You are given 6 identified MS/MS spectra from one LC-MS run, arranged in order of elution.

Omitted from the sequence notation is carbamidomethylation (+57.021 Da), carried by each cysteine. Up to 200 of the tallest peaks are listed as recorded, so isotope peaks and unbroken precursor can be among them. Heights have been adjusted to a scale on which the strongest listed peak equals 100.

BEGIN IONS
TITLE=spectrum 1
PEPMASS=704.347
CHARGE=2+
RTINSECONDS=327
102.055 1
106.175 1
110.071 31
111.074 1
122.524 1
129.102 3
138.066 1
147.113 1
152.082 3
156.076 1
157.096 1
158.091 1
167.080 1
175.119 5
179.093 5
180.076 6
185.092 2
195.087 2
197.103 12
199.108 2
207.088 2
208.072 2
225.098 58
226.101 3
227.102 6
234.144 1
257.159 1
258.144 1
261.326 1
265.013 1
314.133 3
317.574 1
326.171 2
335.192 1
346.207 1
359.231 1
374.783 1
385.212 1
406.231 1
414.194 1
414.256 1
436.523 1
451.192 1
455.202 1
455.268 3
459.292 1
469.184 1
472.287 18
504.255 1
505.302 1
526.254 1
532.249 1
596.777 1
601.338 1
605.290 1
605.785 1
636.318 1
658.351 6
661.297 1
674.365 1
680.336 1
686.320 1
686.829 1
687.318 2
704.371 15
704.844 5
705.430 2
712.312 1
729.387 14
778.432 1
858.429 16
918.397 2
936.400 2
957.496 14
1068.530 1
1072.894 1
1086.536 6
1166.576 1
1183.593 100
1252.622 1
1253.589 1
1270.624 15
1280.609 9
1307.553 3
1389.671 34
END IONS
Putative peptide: HSPEVEAGEPSLR
P(correct): 99%
Alternatives: none close
Modified residues: none
Precursor neutral mass: 1406.679 Da
Order taken from the database: G8-E9, P10-L12
What each peak is:
| m/z | ion |
|---|---|
| 1183.593 | y11 |
| 225.098 | b2 |
| 110.071 | H immonium |
| 472.287 | y4 |
| 858.429 | y8 |
| 1270.624 | y12 |
| 957.496 | y9 |
| 729.387 | y7 |
| 197.103 | a2 |
| 658.351 | y6 |
| 1086.536 | y10 |
| 227.102 | internal PE |
| 175.119 | y1 |
| 226.101 | b2 M+1 |
| 314.133 | internal SPE |
| 918.397 | b9-H2O |
| 185.092 | internal SP |
| 207.088 | b2-H2O |
| 326.171 | internal PEV |
| 199.108 | internal PE-CO |
| 936.400 | b9 |
| 1166.576 | y11-NH3 |
| 1068.530 | y10-H2O |
| 661.297 | b6-H2O |
| 532.249 | b5-H2O |
| 1252.622 | y12-H2O |
| 157.096 | internal SP-CO |
| 102.055 | E immonium |
| 111.074 | H immonium M+1 |
| 1253.589 | y12-NH3 |
| 451.192 | b4 |
| 167.080 | internal SP-H2O |
| 158.091 | y1-NH3 |

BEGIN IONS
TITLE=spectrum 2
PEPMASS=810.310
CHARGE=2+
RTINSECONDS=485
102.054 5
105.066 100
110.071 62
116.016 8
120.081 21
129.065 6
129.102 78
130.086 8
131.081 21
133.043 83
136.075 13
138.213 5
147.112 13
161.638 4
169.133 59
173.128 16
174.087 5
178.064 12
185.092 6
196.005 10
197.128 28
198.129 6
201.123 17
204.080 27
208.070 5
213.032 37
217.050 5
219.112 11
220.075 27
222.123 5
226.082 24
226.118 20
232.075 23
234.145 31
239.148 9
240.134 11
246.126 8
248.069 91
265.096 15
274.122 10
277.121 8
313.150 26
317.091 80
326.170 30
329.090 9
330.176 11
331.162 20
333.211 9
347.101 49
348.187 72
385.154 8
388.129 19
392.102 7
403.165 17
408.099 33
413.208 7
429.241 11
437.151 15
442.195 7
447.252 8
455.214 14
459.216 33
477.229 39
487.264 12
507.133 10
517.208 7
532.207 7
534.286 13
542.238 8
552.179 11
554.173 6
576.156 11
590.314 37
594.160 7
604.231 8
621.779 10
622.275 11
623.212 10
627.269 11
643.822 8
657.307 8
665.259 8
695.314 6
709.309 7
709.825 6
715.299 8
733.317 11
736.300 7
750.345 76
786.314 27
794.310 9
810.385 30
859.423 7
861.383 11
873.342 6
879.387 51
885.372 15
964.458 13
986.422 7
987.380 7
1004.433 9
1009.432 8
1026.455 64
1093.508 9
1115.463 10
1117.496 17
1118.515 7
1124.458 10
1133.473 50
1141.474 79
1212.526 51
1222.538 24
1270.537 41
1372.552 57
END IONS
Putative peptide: SCCADFECLENSK
P(correct): 99%
Alternatives: none close
Modified residues: only the fixed ones
Precursor neutral mass: 1618.605 Da
Order taken from the database: S1-C2
What each peak is:
| m/z | ion |
|---|---|
| 248.069 | b2 |
| 133.043 | C(cam) immonium |
| 1141.474 | y9 |
| 129.102 | y1-H2O |
| 750.345 | y6 |
| 348.187 | y3 |
| 1026.455 | y8 |
| 1372.552 | y11 |
| 1212.526 | y10 |
| 879.387 | y7 |
| 347.101 | internal CAD |
| 477.229 | y4 |
| 590.314 | y5 |
| 408.099 | b3 |
| 459.216 | y4-H2O |
| 234.145 | y2 |
| 220.075 | a2 |
| 120.081 | F immonium |
| 331.162 | y3-NH3 |
| 403.165 | internal ECL |
| 437.151 | internal FEC |
| 147.112 | y1 |
| 733.317 | y6-NH3 |
| 861.383 | y7-H2O |
| 330.176 | y3-H2O |
| 552.179 | internal DFEC |
| 576.156 | b5-H2O |
| 1124.458 | y9-NH3 |
| 507.133 | internal CCAD |
| 130.086 | y1-NH3 |
| 385.154 | internal ECL-H2O |
| 1009.432 | y8-NH3 |
| 532.207 | internal ECLE |
| 517.208 | internal CLEN |
| 594.160 | b5 |
| 392.102 | internal CCA |
| 102.054 | E immonium |

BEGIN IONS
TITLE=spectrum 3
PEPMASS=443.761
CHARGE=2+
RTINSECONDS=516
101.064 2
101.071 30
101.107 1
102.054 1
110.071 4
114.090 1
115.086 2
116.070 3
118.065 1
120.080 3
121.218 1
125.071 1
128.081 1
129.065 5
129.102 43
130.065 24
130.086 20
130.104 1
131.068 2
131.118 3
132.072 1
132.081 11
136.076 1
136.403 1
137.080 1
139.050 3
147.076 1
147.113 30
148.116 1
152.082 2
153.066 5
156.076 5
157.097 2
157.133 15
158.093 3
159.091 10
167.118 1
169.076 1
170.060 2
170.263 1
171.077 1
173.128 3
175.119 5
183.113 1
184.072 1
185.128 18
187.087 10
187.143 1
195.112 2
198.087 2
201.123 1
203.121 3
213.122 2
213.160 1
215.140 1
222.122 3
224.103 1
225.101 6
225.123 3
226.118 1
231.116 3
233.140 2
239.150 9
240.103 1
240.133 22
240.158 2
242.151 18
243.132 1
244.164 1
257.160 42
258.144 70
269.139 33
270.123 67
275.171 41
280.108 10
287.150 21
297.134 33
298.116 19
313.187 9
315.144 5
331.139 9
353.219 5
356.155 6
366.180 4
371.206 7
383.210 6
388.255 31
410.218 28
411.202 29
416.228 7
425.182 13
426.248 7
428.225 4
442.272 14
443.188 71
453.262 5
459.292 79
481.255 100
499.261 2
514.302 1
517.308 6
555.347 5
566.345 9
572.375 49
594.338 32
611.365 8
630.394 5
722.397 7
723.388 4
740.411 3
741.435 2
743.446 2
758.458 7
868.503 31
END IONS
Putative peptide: QWLAIQK
P(correct): 99%
Alternatives: none close
Modified residues: none
Precursor neutral mass: 885.507 Da
Order taken from the database: none
What each peak is:
| m/z | ion |
|---|---|
| 481.255 | b4-H2O |
| 459.292 | y4 |
| 258.144 | y2-NH3 |
| 572.375 | y5 |
| 129.102 | y1-H2O |
| 257.160 | y2-H2O |
| 275.171 | y2 |
| 297.134 | b2-H2O |
| 594.338 | b5-H2O |
| 388.255 | y3 |
| 101.071 | a1 |
| 147.113 | y1 |
| 411.202 | b3-NH3 |
| 410.218 | b3-H2O |
| 287.150 | a2 |
| 130.086 | y1-NH3 |
| 298.116 | b2-NH3 |
| 242.151 | internal IQ |
| 185.128 | internal LA |
| 157.133 | internal LA-CO |
| 159.091 | W immonium |
| 313.187 | internal AIQ |
| 758.458 | y6 |
| 371.206 | internal WLA |
| 722.397 | b6-H2O |
| 315.144 | b2 |
| 555.347 | y5-NH3 |
| 428.225 | b3 |
| 723.388 | b6-NH3 |
| 740.411 | b6 |
| 741.435 | y6-NH3 |
| 499.261 | b4 |
| 101.107 | K immonium |
| 130.104 | y1-H2O M+1 |
| 148.116 | y1 M+1 |

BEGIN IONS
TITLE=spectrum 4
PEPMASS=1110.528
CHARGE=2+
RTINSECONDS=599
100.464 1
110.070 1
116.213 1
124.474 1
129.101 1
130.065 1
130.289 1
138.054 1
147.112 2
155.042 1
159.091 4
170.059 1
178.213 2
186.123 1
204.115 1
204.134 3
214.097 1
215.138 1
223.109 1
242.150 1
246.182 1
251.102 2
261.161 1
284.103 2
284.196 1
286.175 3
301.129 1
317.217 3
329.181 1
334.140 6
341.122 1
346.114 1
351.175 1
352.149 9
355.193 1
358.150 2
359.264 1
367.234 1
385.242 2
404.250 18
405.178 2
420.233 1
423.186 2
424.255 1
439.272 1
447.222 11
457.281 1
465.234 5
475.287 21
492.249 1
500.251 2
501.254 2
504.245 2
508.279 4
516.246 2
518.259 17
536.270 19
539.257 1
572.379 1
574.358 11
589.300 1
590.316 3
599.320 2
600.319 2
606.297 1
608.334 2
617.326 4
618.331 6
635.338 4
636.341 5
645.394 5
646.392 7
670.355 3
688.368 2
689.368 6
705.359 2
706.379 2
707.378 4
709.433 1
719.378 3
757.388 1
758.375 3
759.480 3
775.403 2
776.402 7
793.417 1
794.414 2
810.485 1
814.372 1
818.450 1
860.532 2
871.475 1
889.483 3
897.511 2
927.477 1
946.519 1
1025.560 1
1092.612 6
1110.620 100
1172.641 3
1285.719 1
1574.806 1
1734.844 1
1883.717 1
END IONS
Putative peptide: WNGQCSSDLFQSTHNVIVK
P(correct): 90%
Alternatives: none close
Modified residues: only the fixed ones
Precursor neutral mass: 2219.041 Da
Order taken from the database: W1-N2, S6-D8, N15-V16
What each peak is:
| m/z | ion |
|---|---|
| 159.091 | W immonium |
| 1172.641 | y10 |
| 284.103 | b2-NH3 |
| 147.112 | y1 |
| 358.150 | b3 |
| 897.511 | y8 |
| 709.433 | y6 |
| 129.101 | y1-H2O |
| 301.129 | b2 |
| 1025.560 | y9 |
| 572.379 | y5 |
| 246.182 | y2 |
| 359.264 | y3 |
| 1285.719 | y11 |
| 1574.806 | y14 |
| 1734.844 | y15 |
| 341.122 | b3-NH3 |
| 810.485 | y7 |
| 110.070 | H immonium |

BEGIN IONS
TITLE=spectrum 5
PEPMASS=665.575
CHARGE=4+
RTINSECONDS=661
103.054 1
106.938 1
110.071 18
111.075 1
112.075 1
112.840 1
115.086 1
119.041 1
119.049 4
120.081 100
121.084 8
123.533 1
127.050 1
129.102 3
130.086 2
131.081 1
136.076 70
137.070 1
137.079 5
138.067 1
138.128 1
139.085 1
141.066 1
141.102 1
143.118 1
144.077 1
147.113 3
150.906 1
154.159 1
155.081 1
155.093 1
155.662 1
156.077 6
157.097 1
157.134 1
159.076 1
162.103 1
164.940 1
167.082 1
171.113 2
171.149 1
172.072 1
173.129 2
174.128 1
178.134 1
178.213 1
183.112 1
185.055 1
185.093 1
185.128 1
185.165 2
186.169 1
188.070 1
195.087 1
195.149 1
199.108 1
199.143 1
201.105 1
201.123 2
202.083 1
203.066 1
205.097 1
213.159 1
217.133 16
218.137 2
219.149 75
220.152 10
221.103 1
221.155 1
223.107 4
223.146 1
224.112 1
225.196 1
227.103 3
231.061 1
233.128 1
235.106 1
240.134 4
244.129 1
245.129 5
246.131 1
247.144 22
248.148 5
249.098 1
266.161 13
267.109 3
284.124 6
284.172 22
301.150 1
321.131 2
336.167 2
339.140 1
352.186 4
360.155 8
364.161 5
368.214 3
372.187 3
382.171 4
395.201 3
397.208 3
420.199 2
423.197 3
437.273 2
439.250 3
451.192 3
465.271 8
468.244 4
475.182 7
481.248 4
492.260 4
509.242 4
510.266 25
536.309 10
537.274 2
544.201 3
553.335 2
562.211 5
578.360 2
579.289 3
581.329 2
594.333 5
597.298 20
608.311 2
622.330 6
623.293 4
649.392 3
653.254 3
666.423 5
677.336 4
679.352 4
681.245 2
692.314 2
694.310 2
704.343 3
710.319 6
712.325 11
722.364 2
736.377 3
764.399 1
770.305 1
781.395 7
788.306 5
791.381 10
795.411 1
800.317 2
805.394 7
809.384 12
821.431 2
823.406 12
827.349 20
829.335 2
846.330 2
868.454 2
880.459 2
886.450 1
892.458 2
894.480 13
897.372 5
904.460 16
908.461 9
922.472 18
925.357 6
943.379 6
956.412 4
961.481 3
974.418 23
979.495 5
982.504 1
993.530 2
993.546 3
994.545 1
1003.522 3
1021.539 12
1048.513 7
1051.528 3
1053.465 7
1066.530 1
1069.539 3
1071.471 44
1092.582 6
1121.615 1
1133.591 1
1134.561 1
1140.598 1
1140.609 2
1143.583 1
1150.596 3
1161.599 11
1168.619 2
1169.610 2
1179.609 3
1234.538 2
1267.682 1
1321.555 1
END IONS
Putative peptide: FVLSGNLHGGSVVASYPFDDSPEHK
P(correct): 90%
Alternatives: none close
Modified residues: none
Precursor neutral mass: 2658.271 Da
Order taken from the database: F1-V2, L3-G10, P22-E23
What each peak is:
| m/z | ion |
|---|---|
| 120.081 | F immonium |
| 219.149 | a2 |
| 136.076 | Y immonium |
| 1071.471 | y9 |
| 510.266 | y4 |
| 974.418 | y8 |
| 247.144 | b2 |
| 284.172 | y2 |
| 597.298 | y5 |
| 827.349 | y7 |
| 110.071 | H immonium |
| 217.133 | internal PF-CO |
| 266.161 | y2-H2O |
| 712.325 | y6 |
| 220.152 | a2 M+1 |
| 908.461 | b9-NH3 |
| 360.155 | internal PFD |
| 121.084 | F immonium M+1 |
| 1053.465 | y9-H2O |
| 475.182 | internal PFDD |
| 562.211 | internal PFDDS |
| 364.161 | internal PEH |
| 137.079 | Y immonium M+1 |
| 245.129 | internal PF |
| 248.148 | b2 M+1 |
| 492.260 | y4-H2O |
| 956.412 | y8-H2O |
| 579.289 | y5-H2O |
| 1069.539 | b11 |
| 147.113 | y1 |
| 451.192 | internal SPEH |
| 267.109 | internal EH |
| 129.102 | y1-H2O |
| 1150.596 | b12-H2O |
| 395.201 | y3-H2O |
| 372.187 | internal LSGN |
| 1051.528 | b11-H2O |
| 227.103 | internal PE |
| 185.165 | internal VL-CO |
| 694.310 | y6-H2O |
| 1140.609 | a12 |
| 130.086 | y1-NH3 |
| 201.123 | internal LS |
| 1234.538 | y10 |
| 1168.619 | b12 |
| 171.113 | internal VA |
| 218.137 | internal PF-CO M+1 |
| 173.129 | internal LS-CO |
| 249.098 | internal EH-H2O |
| 244.129 | internal GSV |
| 143.118 | internal VA-CO |
| 301.150 | internal GGSV |
| 159.076 | internal AS |
| 339.140 | internal HGGS |
| 213.159 | internal VL |
| 195.087 | internal HG |
| 1321.555 | y11 |
| 185.093 | internal SP |
| 141.066 | internal AS-H2O |
| 199.108 | internal PE-CO |
| 157.097 | internal SP-CO |
| 111.075 | H immonium M+1 |
| 1267.682 | b13 |
| 203.066 | internal DS |
| 167.082 | internal SP-H2O |
| 982.504 | b10 |
| 171.149 | internal VV-CO |
| 131.081 | internal AS-CO |
| 221.155 | a2 M+2 |
| 172.072 | internal GN |
| 246.131 | internal PF M+1 |
| 183.112 | internal LS-H2O |
| 202.083 | internal GGS |
| 186.169 | internal VL-CO M+1 |
| 231.061 | internal DD |
| 199.143 | internal VV |
| 144.077 | internal GN-CO |
| 185.055 | internal DS-H2O |

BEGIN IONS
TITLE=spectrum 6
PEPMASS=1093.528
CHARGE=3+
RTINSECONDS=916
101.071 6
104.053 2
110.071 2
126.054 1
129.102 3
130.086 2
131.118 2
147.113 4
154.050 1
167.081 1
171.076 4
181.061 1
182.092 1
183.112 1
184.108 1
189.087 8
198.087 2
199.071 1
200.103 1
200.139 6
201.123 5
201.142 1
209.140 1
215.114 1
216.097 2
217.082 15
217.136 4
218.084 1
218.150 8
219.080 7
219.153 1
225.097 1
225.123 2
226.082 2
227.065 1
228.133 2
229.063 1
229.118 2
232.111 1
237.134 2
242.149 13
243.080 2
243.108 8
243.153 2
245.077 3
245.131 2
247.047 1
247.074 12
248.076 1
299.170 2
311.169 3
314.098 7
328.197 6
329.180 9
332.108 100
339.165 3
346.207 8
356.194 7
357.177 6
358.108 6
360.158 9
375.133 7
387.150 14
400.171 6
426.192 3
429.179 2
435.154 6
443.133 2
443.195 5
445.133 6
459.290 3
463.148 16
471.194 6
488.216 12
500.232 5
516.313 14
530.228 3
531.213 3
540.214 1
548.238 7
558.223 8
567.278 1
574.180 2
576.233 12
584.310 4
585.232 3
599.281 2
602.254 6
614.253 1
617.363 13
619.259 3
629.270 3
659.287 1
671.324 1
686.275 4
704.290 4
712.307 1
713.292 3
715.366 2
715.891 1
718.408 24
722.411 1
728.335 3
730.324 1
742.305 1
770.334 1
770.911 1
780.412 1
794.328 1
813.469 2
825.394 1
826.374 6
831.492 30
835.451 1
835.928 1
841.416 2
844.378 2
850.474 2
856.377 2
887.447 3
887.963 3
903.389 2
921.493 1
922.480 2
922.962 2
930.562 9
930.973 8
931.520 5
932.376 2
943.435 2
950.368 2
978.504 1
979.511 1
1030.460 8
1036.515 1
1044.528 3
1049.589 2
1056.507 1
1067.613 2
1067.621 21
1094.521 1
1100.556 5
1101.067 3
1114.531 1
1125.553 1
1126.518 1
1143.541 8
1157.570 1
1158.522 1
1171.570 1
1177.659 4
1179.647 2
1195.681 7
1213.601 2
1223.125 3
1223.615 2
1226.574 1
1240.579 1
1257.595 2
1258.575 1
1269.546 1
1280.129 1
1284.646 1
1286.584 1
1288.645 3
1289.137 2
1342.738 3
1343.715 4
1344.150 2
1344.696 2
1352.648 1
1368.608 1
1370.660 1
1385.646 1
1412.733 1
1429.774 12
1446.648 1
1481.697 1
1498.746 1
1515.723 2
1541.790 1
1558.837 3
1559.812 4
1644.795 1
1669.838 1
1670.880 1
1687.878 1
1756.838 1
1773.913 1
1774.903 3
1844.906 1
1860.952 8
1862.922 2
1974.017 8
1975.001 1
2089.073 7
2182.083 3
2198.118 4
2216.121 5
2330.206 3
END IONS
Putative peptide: SEDMLQMDIQNISSQESFQHVLTTGLQAK
P(correct): 99%
Alternatives: none close
Modified residues: none
Precursor neutral mass: 3277.562 Da
Order taken from the database: S1-E2, M7-D8, S14-Q15
What each peak is:
| m/z | ion |
|---|---|
| 332.108 | b3 |
| 831.492 | y8 |
| 718.408 | y7 |
| 1067.621 | y10 |
| 463.148 | b4 |
| 217.082 | b2 |
| 516.313 | y5 |
| 242.149 | internal LQ |
| 617.363 | y6 |
| 488.216 | internal DMLQ |
| 247.074 | internal DM |
| 576.233 | b5 |
| 1429.774 | y13 |
| 329.180 | y3-NH3 |
| 360.158 | internal DML |
| 930.562 | y9 |
| 1860.952 | y17 |
| 558.223 | b5-H2O |
| 189.087 | a2 |
| 218.150 | y2 |
| 930.973 | y17++ |
| 243.108 | internal QN |
| 346.207 | y3 |
| 1974.017 | y18 |
| 375.133 | internal QMD |
| 356.194 | internal IQN |
| 548.238 | a5 |
| 219.080 | internal DM-CO |
| 1195.681 | y11 |
| 314.098 | b3-H2O |
| 101.071 | Q immonium |
| 357.177 | internal DIQ |
| 435.154 | a4 |
| 328.197 | y3-H2O |
| 445.133 | b4-H2O |
| 200.139 | y2-H2O |
| 201.123 | y2-NH3 |
| 2216.121 | y20 |
| 704.290 | b6 |
| 686.275 | b6-H2O |
| 217.136 | internal ML-CO |
| 1177.659 | y11-H2O |
| 2198.118 | y20-H2O |
| 147.113 | y1 |
| 245.077 | internal ED |
| 129.102 | y1-H2O |
| 1342.738 | y12 |
| 1558.837 | y14 |
| 459.290 | y4 |
| 887.447 | y16++ |
| 1044.528 | y19++ |
| 228.133 | internal NI |
| 104.053 | M immonium |
| 1213.601 | y22-H2O++ |
| 216.097 | internal SQ |
| 245.131 | internal ML |
| 110.071 | H immonium |
| 229.118 | internal DI |
| 130.086 | y1-NH3 |
| 299.170 | internal GLQ |
| 198.087 | internal SQ-H2O |
| 243.153 | internal LQ M+1 |
| 237.134 | internal HV |
| 950.368 | b8 |
| 248.076 | internal DM M+1 |
| 227.065 | internal ED-H2O |
| 199.071 | b2-H2O |
| 1773.913 | y16 |
| 978.504 | y18-H2O++ |
| 215.114 | internal QN-CO |
| 218.084 | b2 M+1 |
| 1541.790 | y14-NH3 |
| 200.103 | internal QA |
| 1412.733 | y13-NH3 |
| 219.153 | y2 M+1 |
| 201.142 | y2-H2O M+1 |
| 209.140 | internal HV-CO |
| 770.911 | y14-H2O++ |
| 1669.838 | y15-NH3 |

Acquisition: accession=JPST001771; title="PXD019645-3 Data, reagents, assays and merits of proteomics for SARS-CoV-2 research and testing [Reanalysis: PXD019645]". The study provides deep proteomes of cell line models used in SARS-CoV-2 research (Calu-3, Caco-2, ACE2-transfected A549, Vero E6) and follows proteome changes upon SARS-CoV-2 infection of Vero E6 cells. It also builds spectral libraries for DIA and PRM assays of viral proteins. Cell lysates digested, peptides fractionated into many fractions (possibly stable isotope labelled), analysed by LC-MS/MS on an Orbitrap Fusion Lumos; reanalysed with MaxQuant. Recorded for this sample: material: cells. Digestion enzyme: trypsin. Mass spectrometer used: Orbitrap Fusion Lumos.